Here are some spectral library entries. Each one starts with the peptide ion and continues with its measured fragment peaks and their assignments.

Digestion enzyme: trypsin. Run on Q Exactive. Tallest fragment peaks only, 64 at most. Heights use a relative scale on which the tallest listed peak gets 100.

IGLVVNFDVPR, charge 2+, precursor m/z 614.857
171.112 18 b2
175.118 6 y1
185.164 14 internal-LV-CO
187.143 10
213.159 3 internal-LV
239.174 12
270.179 19 internal-GLV
272.170 25 y2
284.195 53 b3
355.268 20 a4
369.247 5 internal-GLVV
371.238 33 y3
383.264 10 b4
486.265 12 y4
512.316 5
633.331 18 y5
722.448 2
747.375 72 y6
846.444 100 y7
945.511 41 y8
1115.618 23 y10
Est. probability: 99%

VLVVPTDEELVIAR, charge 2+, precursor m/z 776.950
147.112 4
157.133 1 internal-IA-CO
159.091 2
171.112 1
171.148 3
173.128 1
175.118 12 y1
185.127 3 internal-IA
185.164 17 a2
197.127 3 internal-VP
199.179 3
201.122 4
213.159 55 b2
215.138 3
242.149 1
267.206 6
312.226 51 b3
383.298 1 a4
411.294 3 b4
571.804 19 y10^2
621.336 5 y11^2
829.478 5 y7
944.500 3 y8
1045.547 3 y9
1142.600 100 y10
1241.669 12 y11
1340.741 5 y12
Est. probability: 99%

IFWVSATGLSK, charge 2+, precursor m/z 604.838
159.091 78 imm. W
175.118 6
199.179 6
233.163 89 a2
234.143 11 y2
241.132 5
258.158 27 internal-WV-CO
261.158 36 b2
286.153 3 internal-WV
306.157 5 internal-FW-CO
334.152 15 internal-FW
404.248 12 y4
447.236 16 b3
466.244 11 y9-NH3^2
505.296 14 y5
576.333 9 y6
663.363 97 y7
762.430 70 y8
948.510 100 y9
1095.581 9 y10
Est. probability: 99%

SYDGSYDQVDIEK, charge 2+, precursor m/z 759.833
147.112 4 y1
175.118 6
223.106 100 a2
251.101 18 b2
258.144 2 y2-H2O
276.153 3 y2
279.095 4 internal-YD
330.164 7
331.232 4
366.127 6 b3
389.236 2 y3
429.232 9
504.264 15 y4
603.331 6 y5
731.392 4 y6
846.415 15 y7
1009.477 16 y8
1096.515 3 y9
1153.531 14 y10
1268.560 28 y11
Est. probability: 99%

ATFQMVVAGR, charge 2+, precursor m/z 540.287
145.096 3 a2
147.112 11
158.092 3 y1-NH3
159.090 12
165.102 12
173.091 9 b2
175.118 27 y1
201.122 7
207.112 38
232.139 3 y2
259.107 3
276.133 43 internal-FQ
302.147 12 b3-H2O
303.175 24 y3
371.703 18
402.243 50 y4
501.311 70 y5
632.351 100 y6
694.353 3
743.379 20 y7-NH3
760.409 55 y7
907.478 25 y8
Est. probability: 99%